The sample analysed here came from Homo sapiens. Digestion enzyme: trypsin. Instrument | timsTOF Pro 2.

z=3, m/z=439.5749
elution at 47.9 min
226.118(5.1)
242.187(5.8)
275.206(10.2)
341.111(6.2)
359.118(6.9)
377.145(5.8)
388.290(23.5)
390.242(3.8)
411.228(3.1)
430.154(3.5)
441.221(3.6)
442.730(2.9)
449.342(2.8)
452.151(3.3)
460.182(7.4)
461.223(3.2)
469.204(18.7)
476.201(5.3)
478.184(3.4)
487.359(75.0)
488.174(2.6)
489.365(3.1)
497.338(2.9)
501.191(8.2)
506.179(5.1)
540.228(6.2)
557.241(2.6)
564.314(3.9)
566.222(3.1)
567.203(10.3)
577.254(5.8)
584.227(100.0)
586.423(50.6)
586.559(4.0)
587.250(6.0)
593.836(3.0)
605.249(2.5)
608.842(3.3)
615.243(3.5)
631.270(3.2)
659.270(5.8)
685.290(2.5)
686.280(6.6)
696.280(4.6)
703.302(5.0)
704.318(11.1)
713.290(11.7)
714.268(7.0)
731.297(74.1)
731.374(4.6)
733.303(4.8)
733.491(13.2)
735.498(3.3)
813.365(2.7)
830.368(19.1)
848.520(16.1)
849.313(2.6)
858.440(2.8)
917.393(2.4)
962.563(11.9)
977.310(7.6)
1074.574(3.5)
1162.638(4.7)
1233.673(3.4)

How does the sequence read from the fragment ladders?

Precursor: m/z 439.5749; charge: 3+; neutral mass: 1315.703 Da.

y series, C-terminal residue first, counted from water plus a proton (19.018):
y2 275.206: +256.188 = tentatively K + K
y3 388.290: +113.084 = L/I
y4 487.359: +99.069 = V
y5 586.423: +99.064 = V
y6 733.491: +147.068 = F
y7 848.520: +115.029 = D
y8 962.563: +114.043 = N
y10 1162.638: +200.075 = possibly A + E, or C + P
y11 1233.673: +71.035 = A
Last y -> MH+ (whole peptide): 83.04 = T(-18.01)

b series (read from the N-terminus; start 1.007, a proton):
b ion 226.118: +225.111 = possibly P + Q
b ion 469.204: +243.086 = possibly D + Q, or E + N, or G + W
b ion 584.227: +115.023 = D
b ion 731.297: +147.070 = F
b ion 830.368: +99.071 = V

Across the two ladders, b 226.118 to the complement of y 1162.638: 71.04 = A
Across the two ladders, b 226.118 to the complement of y 962.563: 129.04 = E

Putting the steps together: T[Dehydrated]AAENDFVVL[256.188 Da]. This is not a full sequence. Read L as L or I.

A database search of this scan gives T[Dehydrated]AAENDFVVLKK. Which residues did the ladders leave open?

256.188 = KK (calculated 256.190)
The whole peptide comes to 1315.714 Da, against 1315.703 measured.

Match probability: 85%
Matched peaks: b3 at 226.118, internal LK at 242.187, y2 at 275.206, internal END at 359.118, internal NDF at 377.145, y3 at 388.290, internal AEND at 430.154, b5 at 469.204, y4 at 487.359, b6-H2O at 566.222, b6-NH3 at 567.203, b6 at 584.227, y5 at 586.423, a7 at 703.302, b7-H2O at 713.290, b7-NH3 at 714.268, b7 at 731.297, y6 at 733.491, b8 at 830.368, y7 at 848.520, y8 at 962.563, y9-NH3 at 1074.574, y10 at 1162.638, y11 at 1233.673